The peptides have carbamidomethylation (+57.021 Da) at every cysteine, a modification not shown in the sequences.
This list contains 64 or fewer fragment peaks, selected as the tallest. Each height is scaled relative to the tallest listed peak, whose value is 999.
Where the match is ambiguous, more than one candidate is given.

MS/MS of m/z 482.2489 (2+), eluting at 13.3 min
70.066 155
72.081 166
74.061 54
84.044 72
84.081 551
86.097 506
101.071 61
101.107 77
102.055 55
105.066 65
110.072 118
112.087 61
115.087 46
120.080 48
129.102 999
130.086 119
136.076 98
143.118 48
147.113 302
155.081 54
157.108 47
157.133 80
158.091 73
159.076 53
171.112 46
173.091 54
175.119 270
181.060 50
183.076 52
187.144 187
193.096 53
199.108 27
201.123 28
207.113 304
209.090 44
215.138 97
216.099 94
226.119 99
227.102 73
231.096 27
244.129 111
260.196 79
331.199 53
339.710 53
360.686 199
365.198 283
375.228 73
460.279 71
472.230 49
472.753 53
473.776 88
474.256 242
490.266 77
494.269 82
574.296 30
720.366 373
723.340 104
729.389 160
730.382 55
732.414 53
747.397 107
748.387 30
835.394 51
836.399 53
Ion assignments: imm K-NH3 at 84.081, y(6)+ at 720.366, y(1)+ at 175.119, y(6)++ at 360.686, imm V at 72.081, imm P at 70.066, b(2)+ at 244.129, b(2)-H2O+ at 226.119, imm Y at 136.076, y(4)+ at 494.269, a(1)+ at 101.107, b(2)-NH3+ at 227.102, y(1)-NH3+ at 158.091, imm E-H2O at 84.044, imm R-NH3 at 112.087, imm E at 102.055, y(7)+ M+1 at 836.399, y(7)+ at 835.394, y(1)-H2O+ at 157.108
Peptide call: KDPEYVGR (prob. 95%)
PTMs: none | Chemical formula: C42H66N12O14 | Error: +1.1 ppm | Explained intensity: 34% | Backbone bonds with an ion: 4 of 7 | Order taken from the database: P3-E4, Y5-G7

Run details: Cleavage enzyme: trypsin.